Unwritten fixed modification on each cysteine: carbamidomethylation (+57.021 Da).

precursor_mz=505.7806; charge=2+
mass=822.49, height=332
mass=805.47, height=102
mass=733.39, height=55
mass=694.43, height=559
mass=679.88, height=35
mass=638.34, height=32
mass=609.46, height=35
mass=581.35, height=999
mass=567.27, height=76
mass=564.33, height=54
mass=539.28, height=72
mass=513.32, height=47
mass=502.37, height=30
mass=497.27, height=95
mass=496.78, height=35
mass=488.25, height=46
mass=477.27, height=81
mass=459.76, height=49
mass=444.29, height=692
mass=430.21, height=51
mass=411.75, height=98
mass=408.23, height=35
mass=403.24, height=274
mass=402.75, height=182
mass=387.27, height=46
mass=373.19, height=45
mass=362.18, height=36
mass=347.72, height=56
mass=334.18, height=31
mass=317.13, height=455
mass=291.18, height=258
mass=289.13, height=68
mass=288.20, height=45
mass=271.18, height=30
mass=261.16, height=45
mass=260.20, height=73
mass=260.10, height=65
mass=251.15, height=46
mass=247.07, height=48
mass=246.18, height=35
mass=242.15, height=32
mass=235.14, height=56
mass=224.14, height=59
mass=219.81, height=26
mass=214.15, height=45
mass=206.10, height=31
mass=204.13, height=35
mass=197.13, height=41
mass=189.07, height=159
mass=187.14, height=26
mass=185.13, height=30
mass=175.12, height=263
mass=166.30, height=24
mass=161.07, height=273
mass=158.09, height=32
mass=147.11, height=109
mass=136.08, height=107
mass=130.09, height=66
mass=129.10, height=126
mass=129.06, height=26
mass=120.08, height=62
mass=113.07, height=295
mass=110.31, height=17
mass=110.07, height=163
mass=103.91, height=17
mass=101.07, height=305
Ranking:
1) GMQLHGVLR, firm
PTMs: none | Calculated monoisotopic mass: 1009.5491 Da | Bonds covered: 8 of 8 | Measured neutral mass: 1009.547 Da
Ion assignments: {"y1 +R": 175.12, "y2 +L": 288.20, "y3 +V": 387.27, "y4 +G": 444.29, "y5 +H": 581.35, "y5++": 291.18, "y6 +L": 694.43, "y6++": 347.72, "y7 +Q": 822.49, "y7++": 411.75, "y8++ +M": 477.27, "b2 +GM": 189.07, "b3 +Q": 317.13, "b4 +L": 430.21, "b5 +H": 567.27, "b7++ +GV": 362.18, "y1-NH3": 158.09, "y2-NH3": 271.18, "y5-NH3": 564.33, "y7-NH3": 805.47, "y7-NH3++": 403.24, "a2": 161.07, "a3": 289.13, "a5": 539.28, "parent-H2O++": 496.78, "parent-NH3++": 497.27, "int(QL-CO)": 214.15, "int(QL)": 242.15, "int(LH)": 251.15, "int(MQ)": 260.10, "int(MQL)": 373.19, "immonium Q": 101.07, "immonium H": 110.07}

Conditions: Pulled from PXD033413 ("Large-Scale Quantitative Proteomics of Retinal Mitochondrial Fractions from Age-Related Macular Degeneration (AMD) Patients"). organism=Homo sapiens. Experimental condition: material: retinal pigment epithelium, organelle-enriched fraction; clinical group: early AMD (Minnesota Grading System stage 2). The digestion used trypsin. Spectra from Orbitrap Fusion Lumos.